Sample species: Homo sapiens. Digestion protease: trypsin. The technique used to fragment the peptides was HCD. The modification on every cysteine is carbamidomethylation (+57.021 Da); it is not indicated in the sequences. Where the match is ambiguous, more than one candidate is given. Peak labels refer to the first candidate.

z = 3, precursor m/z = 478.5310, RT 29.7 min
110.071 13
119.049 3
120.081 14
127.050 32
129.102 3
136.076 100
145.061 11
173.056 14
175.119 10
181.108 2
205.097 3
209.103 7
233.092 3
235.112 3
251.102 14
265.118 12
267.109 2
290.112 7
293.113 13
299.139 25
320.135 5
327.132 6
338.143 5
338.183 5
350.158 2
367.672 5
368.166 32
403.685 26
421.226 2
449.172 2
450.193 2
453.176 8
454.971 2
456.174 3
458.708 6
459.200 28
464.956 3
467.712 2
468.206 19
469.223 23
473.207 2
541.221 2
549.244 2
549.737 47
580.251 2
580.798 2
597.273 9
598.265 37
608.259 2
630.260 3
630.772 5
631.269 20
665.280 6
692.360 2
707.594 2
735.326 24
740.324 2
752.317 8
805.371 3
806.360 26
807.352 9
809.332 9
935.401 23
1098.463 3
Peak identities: y1 175.119, y2 338.183, y3 469.223, y3 2+ 235.112, y4 598.265, y5 735.326, y5 2+ 368.166, y6 806.360, y6 2+ 403.685, y7 935.401, y7 2+ 468.206, y8 1098.463, y8 2+ 549.737, y9 2+ 631.269, b2 173.056, y4-H2O 580.251, y7-H2O 2+ 459.200, y8-NH3 2+ 541.221, a2 145.061, int. AH-CO 181.108, int. AH 209.103, int. YE-CO 265.118, int. HQ[Deamidated] 267.109, int. YE 293.113, int. YY-CO 299.139, int. EAH-H2O 320.135, int. YY 327.132, int. EAH 338.143, int. YYE 456.174, imm(H) 110.071, imm(Y) 136.076
Ranked matches:
  GDYYEAHQ[Deamidated]MYR | confident
PTMs: deamidation on Q8 | Elemental formula: C63H84N16O21S | Error: -0.4 ppm | Explained intensity: 76% | Cleavages seen: 9 of 10 | From protein: Golgi to ER traffic protein 4 homolog (GET4, Q7L5D6) | Species: Homo sapiens | Order not fixed by the main ion series: G1-D2